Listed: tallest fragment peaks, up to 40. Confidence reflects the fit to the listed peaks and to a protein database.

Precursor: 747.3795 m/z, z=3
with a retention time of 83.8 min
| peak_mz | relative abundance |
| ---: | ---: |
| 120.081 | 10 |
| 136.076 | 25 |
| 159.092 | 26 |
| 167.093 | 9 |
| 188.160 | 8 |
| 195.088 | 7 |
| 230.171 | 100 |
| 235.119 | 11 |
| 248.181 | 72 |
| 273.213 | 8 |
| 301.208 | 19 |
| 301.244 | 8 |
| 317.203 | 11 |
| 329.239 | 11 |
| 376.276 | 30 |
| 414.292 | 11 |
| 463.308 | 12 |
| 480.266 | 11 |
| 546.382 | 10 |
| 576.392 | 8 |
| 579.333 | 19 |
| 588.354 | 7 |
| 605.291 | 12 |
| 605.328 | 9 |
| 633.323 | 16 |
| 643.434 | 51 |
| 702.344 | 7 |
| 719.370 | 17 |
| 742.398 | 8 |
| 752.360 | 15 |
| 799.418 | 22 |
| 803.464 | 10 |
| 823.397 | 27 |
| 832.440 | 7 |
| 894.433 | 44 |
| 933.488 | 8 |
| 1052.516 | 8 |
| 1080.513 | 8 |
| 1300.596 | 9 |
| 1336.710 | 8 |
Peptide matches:
1. [TMT6plex]-SQC[Carbamidomethyl]FAAWYGHC[Carbamidomethyl]PGLK[TMT6plex], 0.99
Modifications: a TMT 6/10/11-plex tag on the N-terminus, carbamidomethylation on C3, carbamidomethylation on C11 and a TMT 6/10/11-plex tag on K15
Molecular formula: C96[13C]8H152N24[15N]2O25S2
Share of listed intensity explained: 55%
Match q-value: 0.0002
Organism: Mus musculus
Stretches of unproven order: Q2-C3, Y8-G9, G13-L14
Assigned peaks: 120.08 = Imm-F; 136.08 = Imm-Y; 159.09 = Imm-W; 230.17 = whole tag; 317.20 = b1; 376.28 = y1; 546.38 = y3; 605.29 = b3; 643.43 = y4; 752.36 = b4; 803.46 = y5; 823.40 = b5; 894.43 = b6; 1052.52 = a7; 1080.51 = b7; 1300.60 = b9

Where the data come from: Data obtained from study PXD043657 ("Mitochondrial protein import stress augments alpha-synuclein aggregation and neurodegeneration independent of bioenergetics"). The sample under study is from Mus musculus. Experimental condition: material: spinal cord, Triton X-100 insoluble fraction; extract: 0.5% Triton X-100 insoluble fraction. Proteins were cut into peptides with trypsin. Which instrument? Orbitrap Fusion Lumos.